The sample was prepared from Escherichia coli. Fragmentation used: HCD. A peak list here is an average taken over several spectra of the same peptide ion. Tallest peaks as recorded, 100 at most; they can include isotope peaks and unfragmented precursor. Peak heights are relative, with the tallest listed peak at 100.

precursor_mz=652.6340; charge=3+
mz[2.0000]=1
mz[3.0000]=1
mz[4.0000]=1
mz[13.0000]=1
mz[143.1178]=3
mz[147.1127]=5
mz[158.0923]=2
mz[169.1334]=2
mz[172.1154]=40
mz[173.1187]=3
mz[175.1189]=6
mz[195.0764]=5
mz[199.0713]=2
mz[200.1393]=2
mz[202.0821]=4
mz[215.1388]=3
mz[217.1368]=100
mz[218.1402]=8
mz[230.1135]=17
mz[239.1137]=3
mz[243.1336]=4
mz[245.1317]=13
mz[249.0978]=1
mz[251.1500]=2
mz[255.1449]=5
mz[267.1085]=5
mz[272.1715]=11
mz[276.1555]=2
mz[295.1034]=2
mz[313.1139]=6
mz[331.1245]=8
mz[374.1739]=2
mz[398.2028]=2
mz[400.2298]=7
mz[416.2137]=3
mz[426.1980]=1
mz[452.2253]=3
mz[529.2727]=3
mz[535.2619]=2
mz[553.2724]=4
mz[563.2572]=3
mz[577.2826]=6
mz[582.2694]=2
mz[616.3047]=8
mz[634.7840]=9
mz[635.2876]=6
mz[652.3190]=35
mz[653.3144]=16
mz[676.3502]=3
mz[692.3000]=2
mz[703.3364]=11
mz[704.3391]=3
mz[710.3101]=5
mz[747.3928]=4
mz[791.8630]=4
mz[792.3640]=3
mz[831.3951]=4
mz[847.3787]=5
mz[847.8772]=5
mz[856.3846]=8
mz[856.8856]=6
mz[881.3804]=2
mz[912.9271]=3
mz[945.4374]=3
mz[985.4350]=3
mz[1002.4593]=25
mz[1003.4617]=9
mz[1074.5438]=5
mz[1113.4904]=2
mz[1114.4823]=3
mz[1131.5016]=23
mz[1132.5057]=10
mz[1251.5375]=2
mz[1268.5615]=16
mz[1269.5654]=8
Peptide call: MIESNIHEGNQSSEQPR
Est. probability: 0.99
Formula: C78H126N26O31S; Matched intensity: 69%; Bond coverage: 14 of 16; Organism: Escherichia coli; Order not shown by the fragments: S4-I6
Assigned peaks: 158.0923 y1-17, 175.1189 y1, 202.0821 int SN, 215.1388 int IE-28, 217.1368 a2, 218.1402 a2 M+1, 239.1137 int HE-28, 243.1336 int IE, 245.1317 b2, 249.0978 int HE-18, 251.1500 int IH, 255.1449 y2-17, 267.1085 int HE, 272.1715 y2, 313.1139 int ESN-18, 331.1245 int ESN, 374.1739 b3, 400.2298 y3, 452.2253 int SNIH, 529.2727 y4, 563.2572 b10^2, 616.3047 y5, 634.7840 y11^2, 635.2876 y11^2 M+1, 703.3364 y6, 704.3391 y6 M+1, 791.8630 y14^2, 792.3640 y14^2 M+1, 831.3951 y7, 847.3787 y15-18^2, 847.8772 y15-18^2 M+1, 856.3846 y15^2, 856.8856 y15^2 M+1, 912.9271 y16^2, 945.4374 y8, 985.4350 y9-17, 1002.4593 y9, 1003.4617 y9 M+1, 1113.4904 y10-18, 1114.4823 y10-17, 1131.5016 y10, 1132.5057 y10 M+1, 1251.5375 y11-17, 1268.5615 y11, 1269.5654 y11 M+1